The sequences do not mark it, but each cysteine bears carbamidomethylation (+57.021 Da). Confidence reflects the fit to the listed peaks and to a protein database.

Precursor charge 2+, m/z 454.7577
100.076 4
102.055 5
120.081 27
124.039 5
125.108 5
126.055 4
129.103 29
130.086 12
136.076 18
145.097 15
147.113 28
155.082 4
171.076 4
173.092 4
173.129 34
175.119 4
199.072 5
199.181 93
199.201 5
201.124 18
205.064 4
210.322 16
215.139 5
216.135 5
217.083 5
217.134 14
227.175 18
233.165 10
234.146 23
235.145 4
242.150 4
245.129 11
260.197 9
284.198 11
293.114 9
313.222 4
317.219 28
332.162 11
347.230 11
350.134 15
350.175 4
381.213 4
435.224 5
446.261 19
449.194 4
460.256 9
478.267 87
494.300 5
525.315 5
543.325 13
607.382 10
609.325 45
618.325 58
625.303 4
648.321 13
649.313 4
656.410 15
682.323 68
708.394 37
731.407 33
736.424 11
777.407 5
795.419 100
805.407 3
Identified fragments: 147.113 y1; 260.197 y2; 317.219 y3; 446.261 y4; 609.325 y5; 708.394 y6; 795.419 y7; 201.124 b2; 129.103 y1-H2O; 130.086 y1-NH3; 173.129 a2; 350.134 YEG internal; 102.055 immonium E; 136.076 immonium Y
Best hit: LSVYEGLK
Chance of being right: 99%
Modified residues: none
Calculated mass: 907.5015 Da
Intensity explained: 36%
Bonds covered: 7 of 7
Species: Clostridioides difficile
Measured neutral mass: 907.501 Da
Order taken from the database: none

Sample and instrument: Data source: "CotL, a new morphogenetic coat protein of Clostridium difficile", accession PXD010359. The sample was sourced from Clostridioides difficile 630. The sample: strain: 630; material: spores; extract: total spore proteins, urea 8 M. Protease for the digest: trypsin. Peptides were fragmented with HCD and the spectra were recorded on Q Exactive HF.